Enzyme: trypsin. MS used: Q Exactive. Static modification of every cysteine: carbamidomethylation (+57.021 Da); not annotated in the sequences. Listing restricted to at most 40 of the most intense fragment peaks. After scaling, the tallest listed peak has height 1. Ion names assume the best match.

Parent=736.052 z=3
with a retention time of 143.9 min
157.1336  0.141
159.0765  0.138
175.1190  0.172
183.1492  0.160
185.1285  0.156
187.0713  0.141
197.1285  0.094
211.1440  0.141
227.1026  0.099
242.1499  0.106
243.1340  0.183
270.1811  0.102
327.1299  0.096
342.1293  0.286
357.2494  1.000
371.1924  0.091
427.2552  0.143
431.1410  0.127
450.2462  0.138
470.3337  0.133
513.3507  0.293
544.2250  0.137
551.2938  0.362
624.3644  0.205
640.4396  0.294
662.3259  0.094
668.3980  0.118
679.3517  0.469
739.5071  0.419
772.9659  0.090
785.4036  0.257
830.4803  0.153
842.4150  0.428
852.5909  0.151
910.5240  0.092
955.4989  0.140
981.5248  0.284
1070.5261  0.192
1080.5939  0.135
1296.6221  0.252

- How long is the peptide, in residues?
  Residues: 18.

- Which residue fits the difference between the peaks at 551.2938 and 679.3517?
  Gap 128.0579: glutamine (Q), residue mass 128.0586.

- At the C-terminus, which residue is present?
  R = arginine.

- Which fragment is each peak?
  y1 +R	175.1190
y3 +FQ	450.2462
y4 +T	551.2938
y5 +Q	679.3517
y6 +Y	842.4150
y7 +L	955.4989
y8 +D	1070.5261
y10 +PE	1296.6221
b2 +AL	185.1285
b4 +LE	427.2552
b6 +LQ	668.3980
b8 +LE	910.5240
y5-NH3	662.3259
a2	157.1336
int PED	342.1293
int ELQ	371.1924

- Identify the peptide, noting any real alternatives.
  ALLELQLEPEDLYQTFQR (firm, 99%)